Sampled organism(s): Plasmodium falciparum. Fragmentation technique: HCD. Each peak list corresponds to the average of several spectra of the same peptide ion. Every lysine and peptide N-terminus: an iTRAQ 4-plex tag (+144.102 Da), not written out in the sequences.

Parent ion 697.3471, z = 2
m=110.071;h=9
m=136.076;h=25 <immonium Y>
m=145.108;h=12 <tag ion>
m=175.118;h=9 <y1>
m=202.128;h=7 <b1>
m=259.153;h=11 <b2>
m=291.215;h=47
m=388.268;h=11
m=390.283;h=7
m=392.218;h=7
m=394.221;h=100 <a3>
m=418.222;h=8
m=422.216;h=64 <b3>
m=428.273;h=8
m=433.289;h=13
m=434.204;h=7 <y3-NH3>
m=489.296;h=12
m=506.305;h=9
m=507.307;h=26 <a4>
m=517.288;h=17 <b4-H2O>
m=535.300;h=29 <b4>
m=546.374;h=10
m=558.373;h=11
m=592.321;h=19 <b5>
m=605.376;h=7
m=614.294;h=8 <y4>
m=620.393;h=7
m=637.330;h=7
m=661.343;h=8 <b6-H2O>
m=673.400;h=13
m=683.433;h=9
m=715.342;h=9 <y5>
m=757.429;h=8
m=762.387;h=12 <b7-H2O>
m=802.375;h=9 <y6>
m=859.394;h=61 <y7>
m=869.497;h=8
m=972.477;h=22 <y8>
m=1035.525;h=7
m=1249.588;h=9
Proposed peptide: GGYIGSTYFER (prob. 0.99)
Mods: only the fixed ones
Chemical formula: C61[13C]3H92N15[15N]O19
Calculated mass: 1392.6796 Da
Explained intensity: 67%